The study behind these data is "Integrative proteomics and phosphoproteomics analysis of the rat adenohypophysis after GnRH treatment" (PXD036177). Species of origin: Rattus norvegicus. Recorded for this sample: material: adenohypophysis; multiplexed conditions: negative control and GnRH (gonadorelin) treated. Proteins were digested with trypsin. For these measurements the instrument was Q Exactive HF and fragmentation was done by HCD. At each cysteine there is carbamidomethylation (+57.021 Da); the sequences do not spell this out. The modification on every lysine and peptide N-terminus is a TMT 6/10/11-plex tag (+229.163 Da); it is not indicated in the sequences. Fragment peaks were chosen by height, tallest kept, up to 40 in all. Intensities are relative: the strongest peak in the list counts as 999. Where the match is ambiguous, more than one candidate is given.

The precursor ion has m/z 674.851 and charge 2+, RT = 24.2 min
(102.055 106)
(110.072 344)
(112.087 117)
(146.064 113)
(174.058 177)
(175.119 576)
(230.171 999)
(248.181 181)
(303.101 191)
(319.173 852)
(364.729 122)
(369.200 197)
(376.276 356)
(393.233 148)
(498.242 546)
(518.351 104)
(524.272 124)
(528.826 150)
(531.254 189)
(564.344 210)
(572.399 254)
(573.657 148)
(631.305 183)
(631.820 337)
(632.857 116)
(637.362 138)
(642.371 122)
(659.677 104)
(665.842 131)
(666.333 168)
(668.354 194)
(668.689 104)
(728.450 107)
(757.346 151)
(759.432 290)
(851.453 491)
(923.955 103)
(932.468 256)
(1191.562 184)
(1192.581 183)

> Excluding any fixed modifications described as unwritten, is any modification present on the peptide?
No.

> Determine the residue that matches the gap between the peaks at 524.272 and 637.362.
Difference 113.090, in line with leucine or isoleucine (L/I) (residue mass 113.084).

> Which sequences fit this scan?
1. YMIVDEGHR: 0.99

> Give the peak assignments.
102.055: imm. E, 110.072: imm. H, 112.087: imm. R-NH3, 175.119: y1+, 230.171: intact tag, 369.200: y3+, 393.233: b1+, 498.242: y4+, 524.272: b2+, 637.362: b3+, 665.842: precursor-H2O++, 666.333: precursor-NH3++, 851.453: b5+

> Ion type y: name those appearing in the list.
y1, y3 and y4.